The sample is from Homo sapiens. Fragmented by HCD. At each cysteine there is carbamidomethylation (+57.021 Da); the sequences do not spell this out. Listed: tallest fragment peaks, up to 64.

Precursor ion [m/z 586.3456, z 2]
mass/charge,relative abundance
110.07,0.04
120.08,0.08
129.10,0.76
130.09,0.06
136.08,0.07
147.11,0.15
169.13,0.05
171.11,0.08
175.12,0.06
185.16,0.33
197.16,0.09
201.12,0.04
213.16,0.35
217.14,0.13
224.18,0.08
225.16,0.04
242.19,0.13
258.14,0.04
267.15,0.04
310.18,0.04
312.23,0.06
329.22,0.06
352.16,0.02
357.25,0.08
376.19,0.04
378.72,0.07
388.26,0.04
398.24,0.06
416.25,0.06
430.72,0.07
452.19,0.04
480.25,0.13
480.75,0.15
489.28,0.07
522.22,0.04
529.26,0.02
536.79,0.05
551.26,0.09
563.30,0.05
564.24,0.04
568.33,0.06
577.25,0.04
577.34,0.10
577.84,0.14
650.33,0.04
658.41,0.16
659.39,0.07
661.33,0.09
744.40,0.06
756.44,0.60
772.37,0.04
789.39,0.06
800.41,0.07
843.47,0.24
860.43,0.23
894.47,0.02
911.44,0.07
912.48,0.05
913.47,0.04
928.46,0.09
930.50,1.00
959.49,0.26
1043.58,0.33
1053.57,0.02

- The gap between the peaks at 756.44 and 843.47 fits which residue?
  The two peaks differ by 87.03; this matches serine (S), residue mass 87.03.

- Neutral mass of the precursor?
  Taking the proton mass 1.00728 off the m/z and then multiplying by 2 gives 1170.677 Da.

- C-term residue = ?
  Arginine, R.

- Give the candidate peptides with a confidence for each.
  KLSSPAVINSR
Est. probability: 99%

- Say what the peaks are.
  y1 = 175.12 | y3 = 376.19 | y4 = 489.28 | y6 = 659.39 | y7 = 756.44 | y7^2+ = 378.72 | y8 = 843.47 | y9 = 930.50 | y10 = 1043.58 | b2 = 242.19 | b3 = 329.22 | b4 = 416.25 | y9-H2O = 912.48 | y9-NH3 = 913.47 | b2-H2O = 224.18 | b2-NH3 = 225.16 | b4-H2O = 398.24 | a4 = 388.26 | prec-H2O^2+ = 577.34 | internal AV = 171.11 | internal VI-CO = 185.16 | internal LS = 201.12 | internal VI = 213.16 | prec-H2O^2+ isotope = 577.84